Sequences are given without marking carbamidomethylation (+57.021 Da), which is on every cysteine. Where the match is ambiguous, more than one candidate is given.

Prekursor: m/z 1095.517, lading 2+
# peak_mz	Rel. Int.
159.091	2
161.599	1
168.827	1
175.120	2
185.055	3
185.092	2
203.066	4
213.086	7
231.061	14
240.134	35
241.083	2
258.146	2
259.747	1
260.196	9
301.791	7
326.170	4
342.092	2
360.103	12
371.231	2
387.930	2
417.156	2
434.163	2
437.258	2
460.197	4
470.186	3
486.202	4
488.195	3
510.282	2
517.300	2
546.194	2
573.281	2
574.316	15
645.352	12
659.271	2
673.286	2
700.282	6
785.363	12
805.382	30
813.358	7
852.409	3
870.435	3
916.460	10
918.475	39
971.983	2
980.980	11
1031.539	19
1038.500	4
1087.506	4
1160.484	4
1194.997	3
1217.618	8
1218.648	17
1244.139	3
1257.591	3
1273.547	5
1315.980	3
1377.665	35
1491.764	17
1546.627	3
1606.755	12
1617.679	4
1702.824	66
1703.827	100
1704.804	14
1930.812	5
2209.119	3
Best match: DDEKPDICWLLCAGQELK
Reliability: 0.99
Mods: only the fixed ones; Chemical formula: C94H148N24O32S2; Monoisotopic mass: 2189.0133 Da; Matched intensity: 75%; Backbone bonds with an ion: 13 of 17; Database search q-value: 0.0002; Observed mass: 2189.019 Da; Termini: one end was not made by the enzyme
Peak annotations: 159.091 is imm. W, 185.092 is internal-PD-CO, 203.066 is a2, 213.086 is internal-PD, 231.061 is b2, 240.134 is internal-EK-H2O, 258.146 is internal-EK, 260.196 is y2, 326.170 is internal-PDI, 342.092 is b3-H2O, 360.103 is b3, 371.231 is y3-H2O, 417.156 is internal-CAGQ, 460.197 is internal-ICW, 470.186 is b4-H2O, 486.202 is internal-PDIC, 488.195 is b4, 517.300 is y4, 573.281 is internal-ICWL, 574.316 is y5, 645.352 is y6, 700.282 is b6, 785.363 is a7, 805.382 is y7, 813.358 is b7, 918.475 is y8, 971.983 is y16-NH3 2+, 1031.539 is y9, 1217.618 is y10, 1377.665 is y11, 1702.824 is y14, 1703.827 is y14 isotope, 1930.812 is b16

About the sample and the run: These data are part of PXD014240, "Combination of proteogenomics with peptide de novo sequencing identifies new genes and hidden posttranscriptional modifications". Sample organism: Sordaria macrospora. Conditions of this sample: strain: R19027 (wild type); genotype: wild type; genome: PRJNA391581; material: mycelium; time: 7 days; medium: BMM liquid medium; method: trypsin digestion, pH 8. Digestion enzyme: trypsin.